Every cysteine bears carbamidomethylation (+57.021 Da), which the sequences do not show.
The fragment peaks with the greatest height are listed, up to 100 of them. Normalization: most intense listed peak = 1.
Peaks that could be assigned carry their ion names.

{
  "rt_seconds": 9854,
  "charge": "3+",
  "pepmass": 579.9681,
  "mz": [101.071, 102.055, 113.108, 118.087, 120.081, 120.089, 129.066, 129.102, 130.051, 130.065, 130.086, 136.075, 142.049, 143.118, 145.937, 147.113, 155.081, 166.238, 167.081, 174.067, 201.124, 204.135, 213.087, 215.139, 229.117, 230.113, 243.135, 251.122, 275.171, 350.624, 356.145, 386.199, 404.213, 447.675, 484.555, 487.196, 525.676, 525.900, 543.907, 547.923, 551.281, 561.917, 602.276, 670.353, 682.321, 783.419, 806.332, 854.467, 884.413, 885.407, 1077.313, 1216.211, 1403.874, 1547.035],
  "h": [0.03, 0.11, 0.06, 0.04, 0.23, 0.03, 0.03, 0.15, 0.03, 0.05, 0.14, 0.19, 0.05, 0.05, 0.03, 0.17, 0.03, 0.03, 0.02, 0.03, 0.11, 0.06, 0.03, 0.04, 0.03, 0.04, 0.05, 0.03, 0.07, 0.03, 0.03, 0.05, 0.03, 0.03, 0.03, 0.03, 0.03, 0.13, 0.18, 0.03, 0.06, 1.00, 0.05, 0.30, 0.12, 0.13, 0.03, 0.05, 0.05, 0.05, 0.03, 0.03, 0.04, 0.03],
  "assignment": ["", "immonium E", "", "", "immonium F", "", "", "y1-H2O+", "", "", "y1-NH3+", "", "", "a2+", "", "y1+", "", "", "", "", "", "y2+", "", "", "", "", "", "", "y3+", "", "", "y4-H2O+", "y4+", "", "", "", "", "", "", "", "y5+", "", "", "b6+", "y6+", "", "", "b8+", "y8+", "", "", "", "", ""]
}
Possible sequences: {"GIRDIDLATTMFEAGK": "99%"}
Modifications: none | Molecular formula: C75H124N20O25S | Intensity explained: 36% | Species: Homo sapiens | Measured neutral mass: 1736.882 Da | Order not shown by the fragments: G1-D6, L7-A8

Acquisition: Taxonomy: Homo sapiens. Fragmentation was carried out by HCD.